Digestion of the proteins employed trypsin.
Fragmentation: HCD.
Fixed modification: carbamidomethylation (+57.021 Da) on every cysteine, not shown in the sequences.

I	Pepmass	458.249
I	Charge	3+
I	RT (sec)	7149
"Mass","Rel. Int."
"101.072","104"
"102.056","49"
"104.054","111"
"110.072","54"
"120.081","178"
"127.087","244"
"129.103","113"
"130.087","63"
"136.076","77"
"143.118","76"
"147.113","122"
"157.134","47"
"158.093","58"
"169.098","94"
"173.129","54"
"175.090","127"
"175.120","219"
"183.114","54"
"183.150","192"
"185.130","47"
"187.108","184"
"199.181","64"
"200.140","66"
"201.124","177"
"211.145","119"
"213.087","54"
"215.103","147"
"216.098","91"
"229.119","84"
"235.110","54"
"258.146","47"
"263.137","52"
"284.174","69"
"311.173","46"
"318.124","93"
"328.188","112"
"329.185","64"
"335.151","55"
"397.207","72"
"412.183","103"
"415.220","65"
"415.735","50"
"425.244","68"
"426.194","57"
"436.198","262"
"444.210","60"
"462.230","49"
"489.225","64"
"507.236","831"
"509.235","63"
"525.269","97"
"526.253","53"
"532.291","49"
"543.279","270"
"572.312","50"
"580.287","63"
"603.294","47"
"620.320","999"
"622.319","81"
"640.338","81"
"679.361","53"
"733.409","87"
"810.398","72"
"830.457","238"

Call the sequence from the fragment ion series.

Precursor record: m/z 458.249 | charge 3+ | neutral mass 1371.725 Da.

Start at 19.018 (water plus a proton) and follow the y series from the C-terminus:
y1 175.120: +156.102 = R
y2 335.151: +160.031 = C(+57.02)
y3 436.198: +101.047 = T
y4 507.236: +71.038 = A
y5 620.320: +113.084 = L/I
y6 733.409: +113.089 = L/I
y7 830.457: +97.048 = P
The last y ion falls 542.28 short of MH+, which corresponds to unidentified residues

b series (read from the N-terminus; start 1.007, a proton):
b2 215.103: +214.096 = a gap, perhaps D + V
b3 328.188: +113.085 = L/I
b4 415.220: +87.032 = S
b5 543.279: +128.059 = Q
b6 640.338: +97.059 = P

Combined: <214.096>LSQPLLATCR. These steps give only the mass of each gap. L stands for leucine or isoleucine, which have the same mass.

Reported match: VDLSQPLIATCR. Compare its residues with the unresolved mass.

The gap of 214.096 is VD, calculated 214.095.
Peptide mass: 1371.718 Da (calculated).

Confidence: very high, 99%
Explained peaks:
| m/z | ion |
|---|---|
| 620.32 | y5 |
| 507.24 | y4 |
| 543.28 | b5 |
| 436.20 | y3 |
| 830.46 | y7 |
| 175.12 | y1 |
| 183.15 | int PL-CO |
| 187.11 | a2 |
| 201.12 | int LS |
| 215.10 | b2 |
| 211.15 | int PL |
| 328.19 | b3 |
| 101.07 | immonium Q |
| 525.27 | b5-H2O |
| 318.12 | y2-NH3 |
| 216.10 | int SQ |
| 733.41 | y6 |
| 229.12 | int DL |
| 622.32 | b6-H2O |
| 640.34 | b6 |
| 397.21 | b4-H2O |
| 415.22 | b4 |
| 329.19 | int LSQ |
| 489.23 | y4-H2O |
| 444.21 | int DLSQ |
| 158.09 | y1-NH3 |
| 335.15 | y2 |
| 173.13 | int LS-CO |
| 183.11 | int LS-H2O |
| 526.25 | b5-NH3 |
| 415.74 | y7++ |
| 603.29 | y5-NH3 |
| 185.13 | int IA |
| 157.13 | int IA-CO |
| 311.17 | int LSQ-H2O |